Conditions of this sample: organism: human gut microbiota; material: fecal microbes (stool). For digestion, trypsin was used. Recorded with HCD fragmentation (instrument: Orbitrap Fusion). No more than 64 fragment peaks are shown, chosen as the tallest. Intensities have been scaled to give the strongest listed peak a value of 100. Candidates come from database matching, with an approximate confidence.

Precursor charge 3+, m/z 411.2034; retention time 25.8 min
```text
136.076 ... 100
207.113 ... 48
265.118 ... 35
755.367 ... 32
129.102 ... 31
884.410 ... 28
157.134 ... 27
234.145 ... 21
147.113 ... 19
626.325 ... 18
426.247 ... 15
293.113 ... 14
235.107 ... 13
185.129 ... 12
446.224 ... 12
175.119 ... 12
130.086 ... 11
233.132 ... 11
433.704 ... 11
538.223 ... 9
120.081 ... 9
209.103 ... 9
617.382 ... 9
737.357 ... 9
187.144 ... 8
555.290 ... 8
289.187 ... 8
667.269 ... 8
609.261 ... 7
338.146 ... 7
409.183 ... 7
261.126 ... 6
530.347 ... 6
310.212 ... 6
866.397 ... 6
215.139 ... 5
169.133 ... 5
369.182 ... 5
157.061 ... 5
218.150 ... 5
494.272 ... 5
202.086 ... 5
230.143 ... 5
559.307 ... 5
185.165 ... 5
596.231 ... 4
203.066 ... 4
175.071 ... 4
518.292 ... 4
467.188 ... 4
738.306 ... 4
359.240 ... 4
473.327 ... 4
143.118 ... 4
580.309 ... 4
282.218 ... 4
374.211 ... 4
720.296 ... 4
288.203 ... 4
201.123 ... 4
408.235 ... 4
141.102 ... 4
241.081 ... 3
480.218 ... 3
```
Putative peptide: IAYEEAEHAAK
Assignment confidence: very strong, 99%
Elemental formula: C54H82N14O19
Monoisotopic mass: 1230.5881 Da
Precursor mass error: +0.2 ppm
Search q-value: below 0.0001
Measured neutral mass: 1230.588 Da
Labelled peaks: {"y1-H2O": 129.102, "y1-NH3": 130.086, "Imm-Y": 136.076, "y1": 147.113, "a2": 157.134, "b2": 185.129, "y2-NH3": 201.123, "AY-CO internal": 207.113, "HA internal": 209.103, "y2": 218.150, "AY internal": 235.107, "YE-CO internal": 265.118, "y3": 289.187, "YE internal": 293.113, "AEH internal": 338.146, "y7-H2O 2+": 369.182, "y4-H2O": 408.235, "AEHA internal": 409.183, "y4": 426.247, "y8-H2O 2+": 433.704, "EAEH internal": 467.188, "y5": 555.290, "y6": 626.325, "y7-H2O": 737.357, "y7": 755.367, "y8-H2O": 866.397, "y8": 884.410}